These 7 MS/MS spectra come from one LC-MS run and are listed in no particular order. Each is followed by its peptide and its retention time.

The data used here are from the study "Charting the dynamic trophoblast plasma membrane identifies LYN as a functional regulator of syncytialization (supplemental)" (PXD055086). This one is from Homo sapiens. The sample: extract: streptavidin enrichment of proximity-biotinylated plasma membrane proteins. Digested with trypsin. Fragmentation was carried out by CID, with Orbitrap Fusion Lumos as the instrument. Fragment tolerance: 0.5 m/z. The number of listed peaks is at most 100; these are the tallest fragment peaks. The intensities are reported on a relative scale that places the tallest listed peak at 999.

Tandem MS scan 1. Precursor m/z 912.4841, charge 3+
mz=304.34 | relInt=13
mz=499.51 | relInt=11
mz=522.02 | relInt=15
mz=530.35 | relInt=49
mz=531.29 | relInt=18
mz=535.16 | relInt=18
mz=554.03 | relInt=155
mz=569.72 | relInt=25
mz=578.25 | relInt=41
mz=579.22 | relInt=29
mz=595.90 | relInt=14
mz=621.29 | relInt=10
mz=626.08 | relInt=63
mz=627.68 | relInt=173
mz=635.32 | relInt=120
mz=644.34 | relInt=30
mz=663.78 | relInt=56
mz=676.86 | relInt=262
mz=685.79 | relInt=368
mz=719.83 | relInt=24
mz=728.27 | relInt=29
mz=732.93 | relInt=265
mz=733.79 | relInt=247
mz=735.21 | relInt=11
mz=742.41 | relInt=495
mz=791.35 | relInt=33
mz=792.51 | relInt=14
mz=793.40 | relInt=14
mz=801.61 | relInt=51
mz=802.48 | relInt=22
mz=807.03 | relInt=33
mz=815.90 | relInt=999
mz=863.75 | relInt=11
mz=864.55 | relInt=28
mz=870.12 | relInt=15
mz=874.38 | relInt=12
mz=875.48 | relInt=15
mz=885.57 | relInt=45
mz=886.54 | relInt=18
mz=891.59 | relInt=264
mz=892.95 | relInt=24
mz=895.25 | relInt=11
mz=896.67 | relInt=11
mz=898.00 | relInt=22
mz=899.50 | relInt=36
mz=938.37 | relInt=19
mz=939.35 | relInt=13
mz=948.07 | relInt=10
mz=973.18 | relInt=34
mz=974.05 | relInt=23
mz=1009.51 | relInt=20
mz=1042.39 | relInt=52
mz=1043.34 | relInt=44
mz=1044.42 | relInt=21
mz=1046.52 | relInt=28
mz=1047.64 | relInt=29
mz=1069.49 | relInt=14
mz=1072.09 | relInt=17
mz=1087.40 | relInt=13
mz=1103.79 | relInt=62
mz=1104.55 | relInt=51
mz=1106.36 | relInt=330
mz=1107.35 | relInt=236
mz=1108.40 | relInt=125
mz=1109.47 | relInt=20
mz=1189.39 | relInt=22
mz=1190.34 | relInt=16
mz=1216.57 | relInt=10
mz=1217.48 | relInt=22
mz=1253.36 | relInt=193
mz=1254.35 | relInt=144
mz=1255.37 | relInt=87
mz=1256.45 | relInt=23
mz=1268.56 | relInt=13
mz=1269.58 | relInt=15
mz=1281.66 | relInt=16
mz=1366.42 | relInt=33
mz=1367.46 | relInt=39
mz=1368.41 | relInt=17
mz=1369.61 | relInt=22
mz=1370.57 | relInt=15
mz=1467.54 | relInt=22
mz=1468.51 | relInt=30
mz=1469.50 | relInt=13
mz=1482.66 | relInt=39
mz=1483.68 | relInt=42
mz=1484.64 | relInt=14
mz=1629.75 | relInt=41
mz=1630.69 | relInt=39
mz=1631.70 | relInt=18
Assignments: 530.35: y4, 644.34: y5 +N, 791.35: y6 +F, 1106.36: y9 +PAM[+15.9949], 554.03: y9^2+, 1253.36: y10 +F, 627.68: y10^2+, 1366.42: y11 +I, 1467.54: y12 +T, 578.25: b10^2+, 1369.61: b12 +LT, 685.79: b12^2+, 1482.66: b13 +I, 742.41: b13^2+, 1629.75: b14 +F, 815.90: b14^2+, 899.50: b16^2+ +PA, 973.18: b17^2+ +M[+15.9949], 1046.52: b18^2+ +F, 1103.79: b19^2+ +N, 732.93: b13-H2O^2+, 635.32: b4-H2O or b11^2+, 676.86: b12-NH3^2+ or b12-H2O^2+, 531.29: y4 isotope, 792.51: y6 isotope, 1107.35: y9 isotope, 1254.35: y10 isotope, 1370.57: b12 isotope, 1483.68: b13 isotope, 1630.69: b14 isotope
Top candidate: [+229.1629]-GRPIVSASASLTIFPAM[+15.9949]FNPEER
Confidence: near certain, 99%
RT: 140.2 min

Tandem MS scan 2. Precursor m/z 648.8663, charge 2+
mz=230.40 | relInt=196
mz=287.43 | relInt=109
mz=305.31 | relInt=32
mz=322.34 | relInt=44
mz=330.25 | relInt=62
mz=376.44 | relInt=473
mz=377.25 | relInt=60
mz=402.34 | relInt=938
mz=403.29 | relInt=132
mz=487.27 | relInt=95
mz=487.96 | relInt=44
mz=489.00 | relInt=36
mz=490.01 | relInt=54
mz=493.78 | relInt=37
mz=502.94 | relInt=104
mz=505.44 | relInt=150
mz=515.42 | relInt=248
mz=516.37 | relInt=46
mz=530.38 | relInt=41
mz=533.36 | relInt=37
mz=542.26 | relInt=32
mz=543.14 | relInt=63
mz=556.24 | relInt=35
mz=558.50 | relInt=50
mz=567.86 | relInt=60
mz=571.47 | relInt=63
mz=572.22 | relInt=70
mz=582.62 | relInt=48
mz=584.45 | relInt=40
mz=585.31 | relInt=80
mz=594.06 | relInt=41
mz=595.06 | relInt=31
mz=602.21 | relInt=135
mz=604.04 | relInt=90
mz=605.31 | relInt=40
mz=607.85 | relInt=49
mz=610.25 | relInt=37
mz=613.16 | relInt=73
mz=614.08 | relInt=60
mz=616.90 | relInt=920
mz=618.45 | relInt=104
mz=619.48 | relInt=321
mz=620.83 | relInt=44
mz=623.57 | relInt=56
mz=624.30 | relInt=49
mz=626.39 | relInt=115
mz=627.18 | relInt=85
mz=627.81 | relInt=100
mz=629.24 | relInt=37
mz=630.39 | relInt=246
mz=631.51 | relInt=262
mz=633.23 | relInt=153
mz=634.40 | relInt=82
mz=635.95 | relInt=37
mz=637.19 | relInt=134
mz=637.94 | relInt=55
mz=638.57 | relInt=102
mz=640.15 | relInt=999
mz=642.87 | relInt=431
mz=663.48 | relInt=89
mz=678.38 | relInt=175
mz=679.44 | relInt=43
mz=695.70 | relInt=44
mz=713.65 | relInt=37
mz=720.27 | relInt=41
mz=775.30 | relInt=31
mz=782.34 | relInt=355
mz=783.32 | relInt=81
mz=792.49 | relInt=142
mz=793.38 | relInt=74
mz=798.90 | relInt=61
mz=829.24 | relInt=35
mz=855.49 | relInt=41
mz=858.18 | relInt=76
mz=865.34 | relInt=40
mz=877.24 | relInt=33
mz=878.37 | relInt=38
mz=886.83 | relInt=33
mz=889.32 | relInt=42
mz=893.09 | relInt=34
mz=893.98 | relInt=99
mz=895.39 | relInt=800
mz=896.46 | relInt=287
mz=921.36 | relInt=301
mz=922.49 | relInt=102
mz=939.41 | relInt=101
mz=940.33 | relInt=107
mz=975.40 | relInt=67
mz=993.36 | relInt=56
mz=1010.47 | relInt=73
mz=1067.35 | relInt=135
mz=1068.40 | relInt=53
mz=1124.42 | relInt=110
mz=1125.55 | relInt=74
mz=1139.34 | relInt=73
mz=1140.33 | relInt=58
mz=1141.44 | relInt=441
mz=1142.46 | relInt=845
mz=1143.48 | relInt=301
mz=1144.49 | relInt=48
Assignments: 376.44: y1 +K[+229.1629], 505.44: y2 +E, 619.48: y3 +N, 782.34: y4 +Y, 895.39: y5 +I, 287.43: b1 +[+229.1629]-G, 402.34: b2 +D, 515.42: b3 +I, 678.38: b4 +Y, 792.49: b5 +N, 921.36: b6 +E, 487.27: a3 or y2-H2O, 640.15: parent-H2O^2+, 377.25: y1 isotope, 403.29: b2 isotope, 516.37: b3 isotope, 679.44: b4 isotope, 783.32: y4 isotope, 793.38: b5 isotope, 896.46: y5 isotope, 922.49: b6 isotope
Top candidate: [+229.1629]-GDIYNEK[+229.1629]
Confidence: near certain, 99%
RT: 78.6 min

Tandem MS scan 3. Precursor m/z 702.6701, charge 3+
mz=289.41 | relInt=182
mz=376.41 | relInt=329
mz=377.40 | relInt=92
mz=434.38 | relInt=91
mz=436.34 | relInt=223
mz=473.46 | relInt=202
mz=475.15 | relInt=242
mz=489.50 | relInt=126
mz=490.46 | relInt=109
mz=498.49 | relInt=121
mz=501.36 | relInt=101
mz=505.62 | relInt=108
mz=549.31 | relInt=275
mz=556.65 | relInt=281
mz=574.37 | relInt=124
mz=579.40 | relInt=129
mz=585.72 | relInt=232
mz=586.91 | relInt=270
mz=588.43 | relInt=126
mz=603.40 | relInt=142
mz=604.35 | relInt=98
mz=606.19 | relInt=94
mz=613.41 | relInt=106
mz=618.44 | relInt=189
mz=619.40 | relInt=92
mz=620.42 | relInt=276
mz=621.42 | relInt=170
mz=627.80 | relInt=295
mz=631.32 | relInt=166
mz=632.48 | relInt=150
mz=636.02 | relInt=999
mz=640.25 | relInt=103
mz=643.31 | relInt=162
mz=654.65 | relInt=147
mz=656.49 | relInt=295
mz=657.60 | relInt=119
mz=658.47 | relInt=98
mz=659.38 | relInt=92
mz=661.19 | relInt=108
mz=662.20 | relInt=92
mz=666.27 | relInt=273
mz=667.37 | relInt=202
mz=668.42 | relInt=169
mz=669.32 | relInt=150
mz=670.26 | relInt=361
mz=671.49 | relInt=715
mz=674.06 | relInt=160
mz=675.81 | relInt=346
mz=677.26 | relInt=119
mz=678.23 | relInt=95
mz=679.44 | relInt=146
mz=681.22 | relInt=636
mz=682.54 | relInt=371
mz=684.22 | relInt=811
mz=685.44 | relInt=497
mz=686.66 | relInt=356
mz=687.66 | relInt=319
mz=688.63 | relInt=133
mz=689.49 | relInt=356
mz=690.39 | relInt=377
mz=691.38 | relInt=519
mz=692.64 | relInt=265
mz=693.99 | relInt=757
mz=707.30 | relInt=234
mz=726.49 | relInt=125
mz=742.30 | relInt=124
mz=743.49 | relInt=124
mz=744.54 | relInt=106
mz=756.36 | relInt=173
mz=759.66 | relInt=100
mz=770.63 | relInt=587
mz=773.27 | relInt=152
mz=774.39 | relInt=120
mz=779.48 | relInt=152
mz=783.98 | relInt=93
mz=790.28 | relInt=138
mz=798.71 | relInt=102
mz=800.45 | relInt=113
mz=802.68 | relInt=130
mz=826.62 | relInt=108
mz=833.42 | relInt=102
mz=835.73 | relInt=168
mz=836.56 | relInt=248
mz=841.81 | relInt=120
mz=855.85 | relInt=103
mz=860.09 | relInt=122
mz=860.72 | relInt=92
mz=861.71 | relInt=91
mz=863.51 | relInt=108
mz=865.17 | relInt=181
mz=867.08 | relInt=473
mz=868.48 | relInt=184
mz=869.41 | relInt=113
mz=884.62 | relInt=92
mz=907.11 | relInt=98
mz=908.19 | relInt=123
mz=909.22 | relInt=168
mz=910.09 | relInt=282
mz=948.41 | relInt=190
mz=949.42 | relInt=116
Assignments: 436.34: y4, 549.31: y5 +L, 707.30: y7 +SA, 434.38: y8^2+ +C[+57.0215], 498.49: y9^2+ +Q, 618.44: b3 +[+229.1629]-FIQ, 833.42: b5 +SQ, 948.41: b6 +D, 779.48: b11^2+, 691.38: b9-H2O^2+, 770.63: b11-H2O^2+, 620.42: y6 or b8^2+, 619.40: b3 isotope, 949.42: b6 isotope
Top candidate: [+229.1629]-FIQSQDYQC[+57.0215]SALM[+15.9949]GGR
Confidence: near certain, 99%
RT: 111.3 min

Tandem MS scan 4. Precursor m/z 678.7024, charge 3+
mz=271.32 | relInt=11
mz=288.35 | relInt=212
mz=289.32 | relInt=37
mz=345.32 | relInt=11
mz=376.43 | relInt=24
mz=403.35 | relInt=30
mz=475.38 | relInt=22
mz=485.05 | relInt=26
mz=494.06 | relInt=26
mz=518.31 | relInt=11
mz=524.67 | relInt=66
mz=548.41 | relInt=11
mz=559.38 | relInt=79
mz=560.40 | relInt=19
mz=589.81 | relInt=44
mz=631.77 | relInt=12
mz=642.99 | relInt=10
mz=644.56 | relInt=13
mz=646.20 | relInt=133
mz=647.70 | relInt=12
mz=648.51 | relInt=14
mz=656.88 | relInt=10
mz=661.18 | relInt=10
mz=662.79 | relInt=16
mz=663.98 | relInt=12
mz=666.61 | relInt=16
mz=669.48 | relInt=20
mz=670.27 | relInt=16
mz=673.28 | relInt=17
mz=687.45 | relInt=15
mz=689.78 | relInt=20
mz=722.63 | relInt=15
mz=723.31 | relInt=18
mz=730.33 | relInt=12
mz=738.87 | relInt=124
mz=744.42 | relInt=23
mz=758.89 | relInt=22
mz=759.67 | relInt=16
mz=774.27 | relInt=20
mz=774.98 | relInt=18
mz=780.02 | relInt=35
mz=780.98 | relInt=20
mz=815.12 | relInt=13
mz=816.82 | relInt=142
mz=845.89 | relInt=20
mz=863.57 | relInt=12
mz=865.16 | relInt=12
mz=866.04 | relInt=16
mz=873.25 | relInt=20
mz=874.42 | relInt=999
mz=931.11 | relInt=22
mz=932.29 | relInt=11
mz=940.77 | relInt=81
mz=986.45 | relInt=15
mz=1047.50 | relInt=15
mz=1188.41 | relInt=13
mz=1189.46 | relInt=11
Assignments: 288.35: y2 +LR, 403.35: y3 +D, 744.42: y6 +PED, 738.87: y10^2+, 845.89: y12^2+ +VD, 559.38: b3 +[+229.1629]-DVD, 589.81: b6^2+ +NFK[+229.1629], 646.20: b7^2+ +L, 758.89: b9^2+ +PE, 816.82: b10^2+ +D, 874.42: b11^2+ +D, 560.40: b3 isotope
Top candidate: [+229.1629]-DVDNFK[+229.1629]LPEDDLR
Confidence: near certain, 99%
RT: 117.7 min

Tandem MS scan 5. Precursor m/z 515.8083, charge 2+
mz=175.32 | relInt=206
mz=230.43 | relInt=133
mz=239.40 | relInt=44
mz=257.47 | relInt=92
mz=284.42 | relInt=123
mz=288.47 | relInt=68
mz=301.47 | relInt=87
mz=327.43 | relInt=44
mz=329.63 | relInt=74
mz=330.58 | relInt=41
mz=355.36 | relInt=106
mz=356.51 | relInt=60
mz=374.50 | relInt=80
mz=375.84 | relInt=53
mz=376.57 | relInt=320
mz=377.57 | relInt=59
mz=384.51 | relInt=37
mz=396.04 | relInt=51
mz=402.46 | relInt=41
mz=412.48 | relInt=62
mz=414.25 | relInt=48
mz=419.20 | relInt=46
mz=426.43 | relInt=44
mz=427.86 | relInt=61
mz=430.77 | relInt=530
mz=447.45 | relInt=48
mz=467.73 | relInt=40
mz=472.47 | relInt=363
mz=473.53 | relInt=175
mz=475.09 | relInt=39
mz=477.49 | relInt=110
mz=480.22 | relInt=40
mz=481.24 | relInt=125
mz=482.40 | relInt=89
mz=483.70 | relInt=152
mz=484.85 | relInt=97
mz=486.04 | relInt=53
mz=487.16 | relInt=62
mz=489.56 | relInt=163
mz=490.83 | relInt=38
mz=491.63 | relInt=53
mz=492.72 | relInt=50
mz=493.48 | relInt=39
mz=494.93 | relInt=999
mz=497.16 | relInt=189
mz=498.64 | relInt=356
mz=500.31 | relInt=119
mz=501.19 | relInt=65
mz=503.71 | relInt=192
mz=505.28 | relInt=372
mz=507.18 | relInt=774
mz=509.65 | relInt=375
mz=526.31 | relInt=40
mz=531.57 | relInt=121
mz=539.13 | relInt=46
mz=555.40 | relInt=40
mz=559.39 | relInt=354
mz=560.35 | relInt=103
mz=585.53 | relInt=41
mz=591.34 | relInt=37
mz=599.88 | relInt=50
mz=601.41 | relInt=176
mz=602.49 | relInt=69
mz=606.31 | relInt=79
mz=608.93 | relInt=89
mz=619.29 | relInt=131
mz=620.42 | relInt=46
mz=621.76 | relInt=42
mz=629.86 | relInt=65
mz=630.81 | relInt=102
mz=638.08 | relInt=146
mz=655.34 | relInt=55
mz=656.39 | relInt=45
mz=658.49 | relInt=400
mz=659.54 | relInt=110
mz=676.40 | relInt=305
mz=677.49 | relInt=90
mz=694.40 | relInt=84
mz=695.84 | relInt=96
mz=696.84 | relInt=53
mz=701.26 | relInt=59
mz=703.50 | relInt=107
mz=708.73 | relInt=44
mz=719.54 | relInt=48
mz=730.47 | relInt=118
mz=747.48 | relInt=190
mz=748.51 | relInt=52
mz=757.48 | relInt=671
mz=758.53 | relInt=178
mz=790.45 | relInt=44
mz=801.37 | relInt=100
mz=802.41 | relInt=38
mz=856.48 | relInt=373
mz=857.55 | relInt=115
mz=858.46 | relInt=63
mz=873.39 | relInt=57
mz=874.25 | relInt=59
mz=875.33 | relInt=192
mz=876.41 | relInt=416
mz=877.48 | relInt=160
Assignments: 175.32: y1 +R, 472.47: y4 +VVV, 601.41: y5 +E, 730.47: y6 +E, 559.39: b3 +[+229.1629]-AEE, 658.49: b4 +V, 757.48: b5 +V, 856.48: b6 +V, 355.36: y3-H2O, 301.47: y5^2+ or b1, 507.18: parent-H2O^2+, 560.35: b3 isotope, 602.49: y5 isotope, 659.54: b4 isotope, 758.53: b5 isotope, 857.55: b6 isotope
Top candidate: [+229.1629]-AEEVVVR
Confidence: near certain, 99%
RT: 68.2 min

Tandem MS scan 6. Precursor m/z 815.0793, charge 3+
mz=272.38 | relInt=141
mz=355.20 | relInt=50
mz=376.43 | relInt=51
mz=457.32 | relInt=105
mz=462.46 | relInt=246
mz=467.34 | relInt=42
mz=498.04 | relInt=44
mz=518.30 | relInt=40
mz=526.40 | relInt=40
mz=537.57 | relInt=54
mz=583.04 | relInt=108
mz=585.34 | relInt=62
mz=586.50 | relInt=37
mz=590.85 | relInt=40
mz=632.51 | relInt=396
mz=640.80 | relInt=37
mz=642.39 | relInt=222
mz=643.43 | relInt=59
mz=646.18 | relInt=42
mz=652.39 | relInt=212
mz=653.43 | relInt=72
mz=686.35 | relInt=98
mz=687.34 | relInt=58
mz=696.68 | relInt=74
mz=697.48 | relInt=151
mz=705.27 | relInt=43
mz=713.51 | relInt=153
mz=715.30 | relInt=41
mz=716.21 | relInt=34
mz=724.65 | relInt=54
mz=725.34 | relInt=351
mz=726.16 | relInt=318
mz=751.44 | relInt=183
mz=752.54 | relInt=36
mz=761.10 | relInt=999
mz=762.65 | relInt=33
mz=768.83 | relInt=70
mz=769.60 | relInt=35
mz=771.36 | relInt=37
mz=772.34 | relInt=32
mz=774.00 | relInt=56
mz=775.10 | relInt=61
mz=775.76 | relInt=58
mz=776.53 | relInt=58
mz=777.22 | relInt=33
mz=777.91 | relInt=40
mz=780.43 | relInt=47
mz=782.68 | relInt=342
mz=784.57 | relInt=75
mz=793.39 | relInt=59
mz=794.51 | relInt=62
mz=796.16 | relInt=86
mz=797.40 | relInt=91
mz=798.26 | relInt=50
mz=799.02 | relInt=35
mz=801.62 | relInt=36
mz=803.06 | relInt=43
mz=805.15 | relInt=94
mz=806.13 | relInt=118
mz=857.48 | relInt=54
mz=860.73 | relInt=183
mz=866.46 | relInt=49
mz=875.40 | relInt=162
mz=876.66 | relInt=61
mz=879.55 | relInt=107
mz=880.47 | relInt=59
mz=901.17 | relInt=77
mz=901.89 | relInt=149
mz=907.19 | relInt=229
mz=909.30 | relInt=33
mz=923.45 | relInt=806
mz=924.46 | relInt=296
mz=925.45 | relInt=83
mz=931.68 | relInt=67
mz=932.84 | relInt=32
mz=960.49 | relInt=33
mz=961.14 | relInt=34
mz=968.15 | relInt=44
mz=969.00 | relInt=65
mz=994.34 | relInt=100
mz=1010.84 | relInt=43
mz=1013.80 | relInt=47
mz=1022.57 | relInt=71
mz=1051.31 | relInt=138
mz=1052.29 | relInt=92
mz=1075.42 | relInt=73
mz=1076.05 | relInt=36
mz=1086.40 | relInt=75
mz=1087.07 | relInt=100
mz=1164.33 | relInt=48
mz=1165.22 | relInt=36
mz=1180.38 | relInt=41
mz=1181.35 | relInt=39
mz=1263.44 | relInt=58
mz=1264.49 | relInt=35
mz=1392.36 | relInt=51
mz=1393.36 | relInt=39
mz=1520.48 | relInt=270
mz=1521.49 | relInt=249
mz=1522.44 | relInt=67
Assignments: 272.38: y2 +PR, 457.32: y4 +GQ, 585.34: y5 +Q, 642.39: y6 +G, 713.51: y7 +A, 923.45: y9 +PL, 462.46: y9^2+, 526.40: y11^2+ +GA, 590.85: y12^2+ +E, 875.40: b7, 632.51: b10^2+ +C[+57.0215]EV, 725.34: b12^2+ +EG, 1520.48: b13 +A, 761.10: b13^2+, 901.89: b16^2+ +PLA, 1022.57: b19^2+ +GQG, 994.34: b18^2+ or y10, 643.43: y6 isotope, 924.46: y9 isotope, 1521.49: b13 isotope
Top candidate: [+229.1629]-AGPSYAVC[+57.0215]EVEGAPLAGQGQPR
Confidence: near certain, 99%
RT: 115.7 min

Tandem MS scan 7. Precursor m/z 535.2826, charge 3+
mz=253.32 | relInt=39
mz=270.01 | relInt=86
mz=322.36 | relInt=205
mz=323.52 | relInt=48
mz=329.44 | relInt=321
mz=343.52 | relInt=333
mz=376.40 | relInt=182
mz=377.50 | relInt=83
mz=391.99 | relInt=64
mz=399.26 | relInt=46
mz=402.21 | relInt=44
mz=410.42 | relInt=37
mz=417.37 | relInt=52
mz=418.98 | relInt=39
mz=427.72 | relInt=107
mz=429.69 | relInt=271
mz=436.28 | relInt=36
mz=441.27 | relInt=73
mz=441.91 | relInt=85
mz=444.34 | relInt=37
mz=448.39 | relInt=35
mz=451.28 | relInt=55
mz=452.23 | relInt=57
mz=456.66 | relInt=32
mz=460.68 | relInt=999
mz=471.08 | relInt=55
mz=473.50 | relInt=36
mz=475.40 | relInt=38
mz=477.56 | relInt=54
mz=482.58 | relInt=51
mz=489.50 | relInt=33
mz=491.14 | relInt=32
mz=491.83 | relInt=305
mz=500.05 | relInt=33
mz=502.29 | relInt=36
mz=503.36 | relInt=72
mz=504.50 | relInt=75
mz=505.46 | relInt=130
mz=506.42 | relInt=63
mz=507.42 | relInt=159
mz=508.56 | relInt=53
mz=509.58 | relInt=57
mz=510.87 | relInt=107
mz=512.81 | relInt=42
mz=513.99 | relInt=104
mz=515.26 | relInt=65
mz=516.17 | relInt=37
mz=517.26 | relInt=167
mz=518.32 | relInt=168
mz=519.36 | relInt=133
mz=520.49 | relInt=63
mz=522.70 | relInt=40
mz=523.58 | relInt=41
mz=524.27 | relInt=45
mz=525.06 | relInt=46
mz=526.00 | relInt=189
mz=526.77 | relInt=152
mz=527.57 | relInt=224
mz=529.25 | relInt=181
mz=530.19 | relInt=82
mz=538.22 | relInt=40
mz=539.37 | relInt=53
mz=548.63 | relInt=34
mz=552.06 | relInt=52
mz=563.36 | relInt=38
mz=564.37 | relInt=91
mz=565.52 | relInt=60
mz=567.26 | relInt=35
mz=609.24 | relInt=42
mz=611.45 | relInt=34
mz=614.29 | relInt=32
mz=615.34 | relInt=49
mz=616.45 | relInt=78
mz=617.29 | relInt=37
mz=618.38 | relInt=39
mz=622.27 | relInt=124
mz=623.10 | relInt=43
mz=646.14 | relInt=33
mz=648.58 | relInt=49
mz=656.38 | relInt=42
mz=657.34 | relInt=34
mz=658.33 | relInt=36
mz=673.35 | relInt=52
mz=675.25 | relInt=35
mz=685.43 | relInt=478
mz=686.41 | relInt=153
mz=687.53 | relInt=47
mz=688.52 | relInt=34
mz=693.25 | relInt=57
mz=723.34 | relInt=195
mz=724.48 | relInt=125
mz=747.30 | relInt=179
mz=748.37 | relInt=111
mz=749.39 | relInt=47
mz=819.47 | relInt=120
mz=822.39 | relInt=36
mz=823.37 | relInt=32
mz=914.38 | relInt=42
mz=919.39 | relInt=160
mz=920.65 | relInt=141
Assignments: 622.27: y4, 723.34: y5 +T, 822.39: y6 +V, 919.39: y7 +P, 460.68: y7^2+, 538.22: b4, 685.43: b5 +F, 343.52: b5^2+, 491.83: b8^2+ +PVT, 623.10: y4 isotope, 686.41: b5 isotope
Top candidate: [+229.1629]-GHGGFPVTNFWR
Confidence: near certain, 99%
RT: 109.6 min